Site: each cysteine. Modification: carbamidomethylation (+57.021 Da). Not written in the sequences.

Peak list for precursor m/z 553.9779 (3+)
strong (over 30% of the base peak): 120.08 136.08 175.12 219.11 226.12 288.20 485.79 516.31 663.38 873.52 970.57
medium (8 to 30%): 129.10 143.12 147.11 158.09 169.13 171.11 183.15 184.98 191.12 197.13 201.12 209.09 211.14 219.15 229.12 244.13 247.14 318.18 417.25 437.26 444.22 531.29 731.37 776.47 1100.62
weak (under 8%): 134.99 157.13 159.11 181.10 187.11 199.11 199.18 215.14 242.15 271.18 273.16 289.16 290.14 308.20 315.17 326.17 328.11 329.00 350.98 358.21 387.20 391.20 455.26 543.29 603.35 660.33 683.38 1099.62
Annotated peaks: 175.12: y1 +R; 288.20: y2 +L; 417.25: y3 +E; 516.31: y4 +V; 663.38: y5 +F; 776.47: y6 +L; 873.52: y7 +P; 437.26: y7²⁺; 970.57: y8 +P; 485.79: y8²⁺; 1099.62: y9 +E; 244.13: b3 +GSV; 391.20: b4 +F; 158.09: y1-NH3; 271.18: y2-NH3; 226.12: b3-H2O; 444.22: b5-H2O; 543.29: b6-H2O; 143.12: int. AV-CO; 159.11: int. SV-CO; 171.11: int. AV; 183.15: int. PL-CO; 187.11: int. SV; 191.12: int. FA-CO; 201.12: int. VE-CO; 211.14: int. PL; 219.11: int. FA; 219.15: int. VF-CO; 229.12: int. VE; 247.14: int. VF; 308.20: int. PPL; 318.18: int. VFA; 326.17: int. VEP; 358.21: int. PLF; 455.26: int. PPLF; 683.38: int. PPLFVE; 120.08: immonium F
Proposed sequence: GSVFAVEPPLFVELR
Confidence: firm
Molecular formula: C79H122N18O21; Precursor error: +5.2 ppm; Bond coverage: 11 of 14; From protein: Elongation factor P (efp, C7GF78); Location: 118-132; Measured neutral mass: 1658.912 Da; Cleavage: one end was not made by the enzyme; Stretches of unproven order: G1-V3, A5-V6

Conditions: Organism of origin: Roseburia intestinalis L1-82. Proteins were subjected to digestion with trypsin. Instrument: Q Exactive (fragmentation by HCD).